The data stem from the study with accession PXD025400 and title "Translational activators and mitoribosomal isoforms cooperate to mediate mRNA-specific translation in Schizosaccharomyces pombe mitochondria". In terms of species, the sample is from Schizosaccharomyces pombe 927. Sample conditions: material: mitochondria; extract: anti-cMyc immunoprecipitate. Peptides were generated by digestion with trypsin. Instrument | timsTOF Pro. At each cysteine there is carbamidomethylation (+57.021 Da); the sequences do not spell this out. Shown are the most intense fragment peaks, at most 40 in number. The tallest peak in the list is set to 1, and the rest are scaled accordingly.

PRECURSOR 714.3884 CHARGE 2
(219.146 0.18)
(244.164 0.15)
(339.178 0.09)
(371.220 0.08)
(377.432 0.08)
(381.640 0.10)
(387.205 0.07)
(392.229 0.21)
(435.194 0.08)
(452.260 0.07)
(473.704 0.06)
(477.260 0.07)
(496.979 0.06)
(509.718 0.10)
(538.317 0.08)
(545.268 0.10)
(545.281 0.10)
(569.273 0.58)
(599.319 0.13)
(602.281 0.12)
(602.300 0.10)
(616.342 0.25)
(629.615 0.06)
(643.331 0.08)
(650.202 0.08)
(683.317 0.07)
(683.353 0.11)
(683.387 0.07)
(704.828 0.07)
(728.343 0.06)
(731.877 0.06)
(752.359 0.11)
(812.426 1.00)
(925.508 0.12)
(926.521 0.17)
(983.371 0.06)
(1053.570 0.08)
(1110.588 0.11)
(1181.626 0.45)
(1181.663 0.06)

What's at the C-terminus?
K, lysine.

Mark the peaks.
y7 = 812.426 | y11 = 1181.626 | b6 = 616.342 | a2 = 219.146 | y2 = 244.164 | b6-NH3 = 599.319 | y8 = 925.508 | y10 = 1110.588 | y4 = 545.268 | y9 = 1053.570

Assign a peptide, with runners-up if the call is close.
FVAGQIPLGWDPK (near certain, 99%)

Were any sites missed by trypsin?
None present.

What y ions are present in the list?
y2, y4, y7, y8, y9, y10 and y11.

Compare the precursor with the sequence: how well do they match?
We calculate m/z 714.3877, so the error is +1.0 ppm.